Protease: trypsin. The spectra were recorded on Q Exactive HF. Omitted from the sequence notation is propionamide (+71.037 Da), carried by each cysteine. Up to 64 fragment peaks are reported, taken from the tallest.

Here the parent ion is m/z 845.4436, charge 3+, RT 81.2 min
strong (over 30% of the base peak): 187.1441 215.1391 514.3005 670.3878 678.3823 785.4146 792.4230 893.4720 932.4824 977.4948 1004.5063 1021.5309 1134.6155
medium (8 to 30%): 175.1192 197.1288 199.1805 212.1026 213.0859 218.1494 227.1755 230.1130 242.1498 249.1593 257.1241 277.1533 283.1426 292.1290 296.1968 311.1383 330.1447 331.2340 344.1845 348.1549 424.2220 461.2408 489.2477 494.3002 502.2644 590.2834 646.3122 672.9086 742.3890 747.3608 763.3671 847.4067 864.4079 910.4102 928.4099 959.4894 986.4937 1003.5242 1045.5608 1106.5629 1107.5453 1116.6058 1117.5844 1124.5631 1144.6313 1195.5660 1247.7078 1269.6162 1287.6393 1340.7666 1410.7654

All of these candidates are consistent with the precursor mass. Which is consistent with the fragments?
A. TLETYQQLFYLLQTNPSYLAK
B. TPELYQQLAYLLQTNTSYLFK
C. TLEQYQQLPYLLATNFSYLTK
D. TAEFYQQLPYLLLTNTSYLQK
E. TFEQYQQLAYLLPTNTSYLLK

A, sequence TLETYQQLFYLLQTNPSYLAK.

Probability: 99%
Annotation: 218.15 -> y2 +AK, 331.23 -> y3 +L, 494.30 -> y4 +Y, 678.38 -> y6 +PS, 792.42 -> y7 +N, 893.47 -> y8 +T, 1021.53 -> y9 +Q, 1134.62 -> y10 +L, 1247.71 -> y11 +L, 1410.77 -> y12 +Y, 1045.56 -> y17++, 215.14 -> b2 +TL, 344.18 -> b3 +E, 864.41 -> b7, 977.49 -> b8 +L, 1124.56 -> b9 +F, 1003.52 -> y9-H2O, 1004.51 -> y9-NH3, 502.26 -> y9-H2O++, 1116.61 -> y10-H2O, 1117.58 -> y10-NH3, 197.13 -> b2-H2O, 590.28 -> b5-H2O, 959.49 -> b8-H2O, 1106.56 -> b9-H2O, 1107.55 -> b9-NH3, 1269.62 -> b10-H2O, 187.14 -> a2, 199.18 -> int. LL-CO, 212.10 -> int. NP, 227.18 -> int. LL, 230.11 -> int. QT, 242.15 -> int. QL, 249.16 -> int. YL-CO, 257.12 -> int. QQ, 277.15 -> int. YL, 283.14 -> int. FY-CO, 292.13 -> int. YQ, 311.14 -> int. FY, 330.14 -> int. PSY-H2O, 348.15 -> int. PSY, 424.22 -> int. LFY, 461.24 -> int. PSYL